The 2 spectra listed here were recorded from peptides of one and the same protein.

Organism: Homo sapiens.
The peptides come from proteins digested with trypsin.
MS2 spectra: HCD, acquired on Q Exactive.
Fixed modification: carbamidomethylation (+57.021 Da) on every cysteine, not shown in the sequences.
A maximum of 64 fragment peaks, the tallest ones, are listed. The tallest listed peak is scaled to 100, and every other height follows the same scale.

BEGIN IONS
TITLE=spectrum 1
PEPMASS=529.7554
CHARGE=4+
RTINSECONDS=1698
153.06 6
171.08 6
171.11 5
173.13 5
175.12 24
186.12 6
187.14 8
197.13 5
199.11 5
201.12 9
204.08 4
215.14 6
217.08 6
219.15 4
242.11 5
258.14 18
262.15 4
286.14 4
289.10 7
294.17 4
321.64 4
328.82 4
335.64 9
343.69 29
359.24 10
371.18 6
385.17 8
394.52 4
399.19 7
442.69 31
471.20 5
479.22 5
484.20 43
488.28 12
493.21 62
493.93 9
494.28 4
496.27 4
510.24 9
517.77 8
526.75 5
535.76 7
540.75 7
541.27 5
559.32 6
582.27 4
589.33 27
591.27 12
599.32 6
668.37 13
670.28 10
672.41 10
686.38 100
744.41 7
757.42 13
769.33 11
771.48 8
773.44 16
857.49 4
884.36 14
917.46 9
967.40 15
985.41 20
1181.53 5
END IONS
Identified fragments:
686.38,y6
493.21,b8++
484.20,b8-H2O++
442.69,b7++
343.69,y6++
589.33,y5
175.12,y1
985.41,b8
967.40,b8-H2O
884.36,b7
757.42,y7
668.37,y6-H2O
488.28,y4
591.27,b10-H2O++
769.33,b6
670.28,b5
359.24,y3
335.64,b5++
510.24,b4
917.46,y8
385.17,b6++
187.14,internal-TI-CO
540.75,b9-H2O++
399.19,internal-APTE
217.08,internal-TD
215.14,internal-TI
171.11,internal-PT-CO
1181.53,b10-H2O
197.13,internal-TI-H2O
199.11,internal-PT
294.17,b2
Best candidate: RHTDCVDTITCAPTEAIR
P(correct): 0.99

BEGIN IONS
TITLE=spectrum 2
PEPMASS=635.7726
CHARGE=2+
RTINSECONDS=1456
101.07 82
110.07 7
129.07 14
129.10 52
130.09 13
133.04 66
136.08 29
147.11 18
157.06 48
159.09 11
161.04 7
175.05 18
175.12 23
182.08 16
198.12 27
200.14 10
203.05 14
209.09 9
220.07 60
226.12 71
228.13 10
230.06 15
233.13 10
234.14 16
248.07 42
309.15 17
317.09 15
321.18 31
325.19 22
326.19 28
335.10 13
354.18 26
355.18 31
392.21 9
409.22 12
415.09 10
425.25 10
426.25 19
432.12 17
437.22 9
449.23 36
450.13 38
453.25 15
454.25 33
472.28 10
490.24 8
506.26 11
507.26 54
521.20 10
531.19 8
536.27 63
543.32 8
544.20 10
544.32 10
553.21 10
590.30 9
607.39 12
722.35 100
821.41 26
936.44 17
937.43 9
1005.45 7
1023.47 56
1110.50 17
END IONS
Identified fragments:
722.35,y7
101.07,internal-GA-CO
133.04,a1
536.27,y6
220.07,a2
1023.47,y10
129.10,y1-H2O
248.07,b2
450.13,b4
449.23,y5
321.18,y3
821.41,y8
147.11,y1
936.44,y9
432.12,b4-H2O
1110.50,y11
234.14,y2
230.06,b2-H2O
317.09,b3-H2O
129.07,internal-GA
130.09,y1-NH3
335.10,b3
159.09,imm(W)
392.21,y4
531.19,b5-H2O
Best candidate: CSSDVWSGASSK
P(correct): 0.99

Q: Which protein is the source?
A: Palmitoleoyl-protein carboxylesterase NOTUM (NOTUM, Q6P988).

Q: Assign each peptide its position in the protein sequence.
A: CSSDVWSGASSK (183-194), RHTDCVDTITCAPTEAIR (275-292).

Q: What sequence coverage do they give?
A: The peptides include 30 of the 496 residues of the protein (6%).